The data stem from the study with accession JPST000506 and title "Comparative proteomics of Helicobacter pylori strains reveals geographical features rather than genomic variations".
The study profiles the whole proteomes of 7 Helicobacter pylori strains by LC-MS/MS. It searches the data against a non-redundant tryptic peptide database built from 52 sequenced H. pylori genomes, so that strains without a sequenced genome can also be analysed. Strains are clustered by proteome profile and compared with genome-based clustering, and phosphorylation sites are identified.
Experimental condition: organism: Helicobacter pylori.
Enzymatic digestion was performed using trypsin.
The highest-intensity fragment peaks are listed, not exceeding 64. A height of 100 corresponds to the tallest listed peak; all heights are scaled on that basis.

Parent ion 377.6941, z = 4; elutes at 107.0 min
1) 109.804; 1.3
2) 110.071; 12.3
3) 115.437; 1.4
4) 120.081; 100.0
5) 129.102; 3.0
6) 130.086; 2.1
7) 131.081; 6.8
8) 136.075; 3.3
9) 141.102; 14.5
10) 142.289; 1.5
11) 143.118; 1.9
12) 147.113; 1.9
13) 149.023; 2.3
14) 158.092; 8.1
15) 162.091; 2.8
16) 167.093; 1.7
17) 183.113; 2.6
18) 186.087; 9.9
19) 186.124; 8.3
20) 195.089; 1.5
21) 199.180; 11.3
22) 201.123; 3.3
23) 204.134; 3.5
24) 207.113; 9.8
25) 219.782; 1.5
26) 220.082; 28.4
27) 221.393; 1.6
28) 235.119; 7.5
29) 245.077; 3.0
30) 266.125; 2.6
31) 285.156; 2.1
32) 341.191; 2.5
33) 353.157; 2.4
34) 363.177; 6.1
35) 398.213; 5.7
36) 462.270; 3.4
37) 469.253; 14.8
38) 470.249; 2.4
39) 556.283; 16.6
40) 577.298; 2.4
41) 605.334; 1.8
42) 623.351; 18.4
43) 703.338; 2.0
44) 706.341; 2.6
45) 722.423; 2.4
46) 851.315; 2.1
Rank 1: (+57.02)-KYIDEVFSAGHGK
Posterior probability: 70%
Not ruled out: K(+57.02)YIDEVFSAGHGK (15%); other (15%)
These differ only in where the modification sits.
Peak labels under the best match: 147.113 is y1; 204.134 is y2; 341.191 is y3; 398.213 is y4; 469.253 is y5; 556.283 is y6; 235.119 is y7(3+); 186.124 is b1; 462.270 is b3; 577.298 is b4; 706.341 is b5; 129.102 is y1-H2O; 130.086 is y1-NH3; 167.093 is internal GH-CO; 195.089 is internal GH; 245.077 is internal DE; 266.125 is internal AGH; 353.157 is internal SAGH; 110.071 is imm H; 120.081 is imm F; 136.075 is imm Y